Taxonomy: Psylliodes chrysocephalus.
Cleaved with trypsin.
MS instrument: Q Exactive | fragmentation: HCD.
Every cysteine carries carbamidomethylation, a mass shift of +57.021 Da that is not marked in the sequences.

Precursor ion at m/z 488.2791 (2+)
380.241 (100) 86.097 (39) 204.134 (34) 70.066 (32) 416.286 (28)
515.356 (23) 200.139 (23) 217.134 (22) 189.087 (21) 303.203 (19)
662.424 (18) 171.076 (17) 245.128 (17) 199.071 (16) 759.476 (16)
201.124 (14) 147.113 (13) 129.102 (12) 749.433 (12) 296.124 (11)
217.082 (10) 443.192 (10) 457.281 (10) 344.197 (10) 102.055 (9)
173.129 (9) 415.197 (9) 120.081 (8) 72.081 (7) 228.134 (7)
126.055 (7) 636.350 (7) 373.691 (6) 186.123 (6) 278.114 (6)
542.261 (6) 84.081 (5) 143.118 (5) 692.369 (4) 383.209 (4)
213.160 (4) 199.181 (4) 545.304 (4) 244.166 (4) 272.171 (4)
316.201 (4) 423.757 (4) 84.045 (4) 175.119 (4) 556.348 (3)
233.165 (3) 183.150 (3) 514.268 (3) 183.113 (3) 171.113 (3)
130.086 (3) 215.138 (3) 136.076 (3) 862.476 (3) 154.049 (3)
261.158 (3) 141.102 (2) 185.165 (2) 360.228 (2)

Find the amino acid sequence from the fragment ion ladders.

The 2+ precursor ion, m/z 488.2791, has neutral mass 974.544 Da.

The y series goes from the C-terminus, and its starting value is water plus a proton (19.018):
y1 147.113: +128.095 = K
y2 204.134: +57.021 = G
y3 303.203: +99.069 = V
y4 416.286: +113.083 = L/I
y5 515.356: +99.070 = V
y6 662.424: +147.068 = F
y7 759.476: +97.052 = P
Between the last y ion and the whole peptide (MH+): 216.07 = a gap consistent with D + T, or E + S

Reading, N- to C-terminus: <216.07>PFVLVGK (unresolved stretches are given as masses). I and L are not distinguished.

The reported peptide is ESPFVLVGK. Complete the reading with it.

The gap of 216.07 is ES, calculated 216.075.
Calculated mass 974.544 Da; observed 974.544 Da.

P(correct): 0.99
Assigned peaks:
- 70.07: immonium P
- 72.08: immonium V
- 84.05: immonium E-H2O
- 84.08: immonium K-NH3
- 86.10: immonium L/I
- 102.06: a1
- 120.08: immonium F
- 129.10: y1-H2O
- 130.09: y1-NH3
- 147.11: y1
- 185.17: VL-CO internal
- 186.12: y2-H2O
- 189.09: a2
- 199.07: b2-H2O
- 204.13: y2
- 213.16: VL internal
- 217.08: b2
- 217.13: PF-CO internal
- 245.13: PF internal
- 296.12: b3-H2O
- 303.20: y3
- 344.20: PFV internal
- 360.23: FVL internal
- 380.24: y7++
- 416.29: y4
- 423.76: y8++
- 443.19: b4-H2O
- 457.28: PFVL internal
- 515.36: y5
- 542.26: b5-H2O
- 556.35: PFVLV internal
- 662.42: y6
- 759.48: y7